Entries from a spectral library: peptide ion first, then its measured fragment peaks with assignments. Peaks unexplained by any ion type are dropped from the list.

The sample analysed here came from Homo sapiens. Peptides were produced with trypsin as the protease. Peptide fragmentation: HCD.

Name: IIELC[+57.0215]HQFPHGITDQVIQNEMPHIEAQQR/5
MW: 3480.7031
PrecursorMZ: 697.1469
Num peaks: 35
101.071 135 immonium Q
110.071 167 immonium H
120.081 82 immonium F
175.118 110 y1
199.180 223 a2
207.123 74 internal-PH-CO
227.175 121 b2
235.118 187 internal-PH
242.149 80 internal-IQ
244.092 135 internal-DQ
354.139 75 internal-QNE-H2O
356.216 125 b3
372.150 156 internal-QNE
441.231 188 y7^2
489.758 452 y8^2
502.272 189 y4
555.278 72 y9^2
610.792 81 y10-H2O^2
631.314 398 y5
666.828 175 b11^2
676.820 233 y11^2
731.844 222 y12-H2O^2
732.338 634 y12-NH3^2
740.849 217 y12^2
744.398 341 y6
797.393 147 y13^2
797.892 166 y13^2 iso1
831.406 459 b14^2
881.449 245 y7
894.447 118 b7
895.435 818 b15^2
944.970 248 b16^2
978.508 999 y8
1041.515 198 b8
1109.550 110 y9
Est. probability: 0.99

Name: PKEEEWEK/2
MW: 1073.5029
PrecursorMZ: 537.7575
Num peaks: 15
102.055 220 immonium E
129.102 999 y1-H2O
130.085 208 y1-NH3
147.112 372 y1
226.153 220 b2
258.142 62 y2-H2O
276.154 101 y2
489.231 263 y7^2
528.748 55 precursor-H2O^2
591.266 49 y4
720.310 97 y5
831.346 98 y6-H2O
849.355 567 y6
928.391 77 b7
977.440 218 y7
Est. probability: 0.99

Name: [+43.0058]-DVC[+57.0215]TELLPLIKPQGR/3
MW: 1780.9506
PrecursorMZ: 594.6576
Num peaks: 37
131.046 50 a1
133.043 275 immonium C(cam)
159.040 73 b1
175.119 54 y1
183.150 104 internal-LP-CO
211.144 180 internal-LP
215.139 70 internal-EL-CO
230.114 29 a2
231.098 237 internal-TE
234.090 72 internal-C[+57.0215]T-CO
243.134 73 internal-EL
244.075 25 internal-C[+57.0215]T-H2O
258.108 153 b2
260.107 45 internal-VC[+57.0215]
262.086 50 internal-C[+57.0215]T
293.177 24 y5^2
324.227 80 internal-LLP
344.181 190 internal-TEL
349.718 23 y6^2
373.119 69 internal-C[+57.0215]TE-H2O
391.129 138 internal-C[+57.0215]TE
406.260 24 y7^2
454.787 667 y8^2
457.252 410 y4
504.210 97 internal-C[+57.0215]TEL
511.330 125 y9^2
559.358 70 y10-NH3^2
567.871 77 y10^2
585.348 240 y5
632.392 60 y11^2
682.916 73 y12^2
698.432 170 y6
811.516 80 y7
891.543 24 y8-NH3
908.569 999 y8
1021.661 90 y9
1134.729 49 y10
Est. probability: 0.99